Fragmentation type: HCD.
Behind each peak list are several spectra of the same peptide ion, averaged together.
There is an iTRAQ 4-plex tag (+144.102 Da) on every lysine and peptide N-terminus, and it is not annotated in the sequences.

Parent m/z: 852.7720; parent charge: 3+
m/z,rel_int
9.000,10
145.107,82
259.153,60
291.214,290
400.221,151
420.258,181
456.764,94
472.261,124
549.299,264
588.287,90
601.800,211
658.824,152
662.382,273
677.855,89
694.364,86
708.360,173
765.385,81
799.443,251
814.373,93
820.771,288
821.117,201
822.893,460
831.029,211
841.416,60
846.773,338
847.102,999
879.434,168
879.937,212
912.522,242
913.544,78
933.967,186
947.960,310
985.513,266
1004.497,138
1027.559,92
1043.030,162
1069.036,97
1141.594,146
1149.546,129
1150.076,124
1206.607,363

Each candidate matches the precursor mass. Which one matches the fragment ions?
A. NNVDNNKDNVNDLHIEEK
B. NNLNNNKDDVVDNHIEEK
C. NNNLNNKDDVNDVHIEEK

Option A. Ion matches (b and y): 24 for A, 12 for B and 12 for C.

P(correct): 99%
Peak assignments: 291.214 [y1 +K]; 420.258 [y2 +E]; 549.299 [y3 +E]; 662.382 [y4 +I]; 799.443 [y5 +H]; 400.221 [y5 2+]; 912.522 [y6 +L]; 456.764 [y6 2+]; 1027.559 [y7 +D]; 1141.594 [y8 +N]; 677.855 [y10 2+ +NV]; 985.513 [y14 2+]; 1043.030 [y15 2+ +D]; 259.153 [b1 +N]; 472.261 [b3 +NV]; 601.800 [b8 2+]; 658.824 [b9 2+ +N]; 708.360 [b10 2+ +V]; 765.385 [b11 2+ +N]; 822.893 [b12 2+ +D]; 879.434 [b13 2+ +L]; 947.960 [b14 2+ +H]; 1004.497 [b15 2+ +I]; 1069.036 [b16 2+ +E]; 814.373 [b12-NH3 2+]; 846.773 [precursor-H2O 3+]; 847.102 [precursor-NH3 3+]; 145.107 [tag ion]; 879.937 [b13 2+ M+1]